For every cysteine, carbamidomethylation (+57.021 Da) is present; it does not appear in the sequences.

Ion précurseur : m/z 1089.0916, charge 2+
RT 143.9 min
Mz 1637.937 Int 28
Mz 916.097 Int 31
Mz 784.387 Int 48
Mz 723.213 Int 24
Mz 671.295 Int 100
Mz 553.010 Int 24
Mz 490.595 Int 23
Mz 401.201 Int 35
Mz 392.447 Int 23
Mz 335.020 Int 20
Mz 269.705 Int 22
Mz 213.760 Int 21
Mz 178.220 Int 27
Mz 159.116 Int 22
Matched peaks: y5 671.30, y6 +L 784.39, b4 401.20
Sequence: TVEAVQLNQALLLLPWTMH 0.60

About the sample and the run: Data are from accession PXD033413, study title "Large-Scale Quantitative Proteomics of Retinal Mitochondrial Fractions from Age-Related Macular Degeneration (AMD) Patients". Species sampled: Homo sapiens. Conditions of this sample: material: retinal pigment epithelium, organelle-enriched fraction; clinical group: early AMD (Minnesota Grading System stage 2). The proteins were cleaved with trypsin. Which instrument? Orbitrap Fusion Lumos.